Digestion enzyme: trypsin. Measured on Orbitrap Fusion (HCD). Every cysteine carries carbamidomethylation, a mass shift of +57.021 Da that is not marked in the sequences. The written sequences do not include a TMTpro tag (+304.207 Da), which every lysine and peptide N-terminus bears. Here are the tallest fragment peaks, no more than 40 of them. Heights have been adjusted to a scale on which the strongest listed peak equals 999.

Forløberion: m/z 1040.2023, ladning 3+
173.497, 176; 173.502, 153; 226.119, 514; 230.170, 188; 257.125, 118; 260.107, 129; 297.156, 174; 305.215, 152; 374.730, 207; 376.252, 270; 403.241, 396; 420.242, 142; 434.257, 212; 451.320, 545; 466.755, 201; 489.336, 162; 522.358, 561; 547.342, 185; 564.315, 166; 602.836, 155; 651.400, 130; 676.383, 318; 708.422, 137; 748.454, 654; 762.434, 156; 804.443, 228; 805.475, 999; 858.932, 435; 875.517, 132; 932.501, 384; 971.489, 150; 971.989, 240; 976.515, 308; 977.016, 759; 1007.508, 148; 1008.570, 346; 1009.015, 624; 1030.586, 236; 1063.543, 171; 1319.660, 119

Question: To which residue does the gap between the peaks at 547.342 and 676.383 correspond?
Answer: Difference 129.041, in line with glutamate (E) (residue mass 129.043).

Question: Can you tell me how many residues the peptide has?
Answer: Residues: 22.

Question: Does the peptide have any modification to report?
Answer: No.

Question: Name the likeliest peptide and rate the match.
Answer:
- ELEQQMQQILDDPSEPQPGEAK (0.99)

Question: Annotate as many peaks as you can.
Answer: {"y1": 451.320, "y2": 522.358, "y3": 651.400, "y4": 708.422, "y5": 805.475, "y5(2+)": 403.241, "y7": 1030.586, "b1": 434.257, "b2": 547.342, "b3": 676.383, "b4": 804.443, "b5": 932.501, "b6": 1063.543, "b8": 1319.660, "PQ internal": 226.119, "QQ internal": 257.125, "QM internal": 260.107, "intact tag": 305.215}

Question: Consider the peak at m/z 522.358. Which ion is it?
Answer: m/z 522.358 corresponds to y2, i.e. the last 2 residues (AK), charge 1+.

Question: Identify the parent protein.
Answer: Carnitine O-palmitoyltransferase 1, liver isoform (Cpt1a, P32198), residues 358 to 379.